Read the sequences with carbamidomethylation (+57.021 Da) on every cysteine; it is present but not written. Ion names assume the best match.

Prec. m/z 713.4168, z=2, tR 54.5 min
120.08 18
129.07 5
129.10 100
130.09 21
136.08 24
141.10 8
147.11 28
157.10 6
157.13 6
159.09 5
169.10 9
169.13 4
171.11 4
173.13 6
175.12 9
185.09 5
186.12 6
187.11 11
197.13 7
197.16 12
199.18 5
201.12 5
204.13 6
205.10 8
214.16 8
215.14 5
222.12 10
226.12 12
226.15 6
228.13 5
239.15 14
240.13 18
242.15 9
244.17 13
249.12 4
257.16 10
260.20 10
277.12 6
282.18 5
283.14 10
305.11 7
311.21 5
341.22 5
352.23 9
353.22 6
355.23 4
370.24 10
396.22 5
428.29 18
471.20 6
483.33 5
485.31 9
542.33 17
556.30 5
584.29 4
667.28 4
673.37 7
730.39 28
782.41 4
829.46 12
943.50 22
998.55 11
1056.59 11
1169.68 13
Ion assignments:
129.10,y1-H2O
130.09,y1-NH3
141.10,internal-PA-CO
147.11,y1
157.10,internal-VG
169.10,internal-PA
214.16,internal-QL-CO
226.12,internal-GPA
228.13,internal-IN
239.15,b2-H2O
240.13,b2-NH3
242.15,internal-QL
257.16,b2
260.20,y2
282.18,internal-PAI
283.14,internal-GGPA
341.22,internal-LIN
352.23,b3-H2O
353.22,b3-NH3
355.23,internal-QLI
370.24,b3
428.29,y4
483.33,b4
485.31,y5
542.33,y6
673.37,y7
730.39,y8
829.46,y9
943.50,y10
998.55,b10
1056.59,y11
1169.68,y12
Rank 1: KQLINVGMGGPAIK
Probability correct: 99%
Mods: none | Monoisotopic mass: 1424.8174 Da | Intensity explained: 67% | Protein: TldD/PmbA family protein (TDE_1293, Q73N62) | Location: 438-451 | Order not shown by the fragments: K1-Q2, P11-A12

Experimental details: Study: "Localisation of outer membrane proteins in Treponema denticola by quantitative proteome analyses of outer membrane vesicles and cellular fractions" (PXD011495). The origin of the sample is Treponema denticola ATCC 35405. The sample: strain: ATCC 35405. Protease used: trypsin. Fragmentation: HCD; instrument: Q Exactive.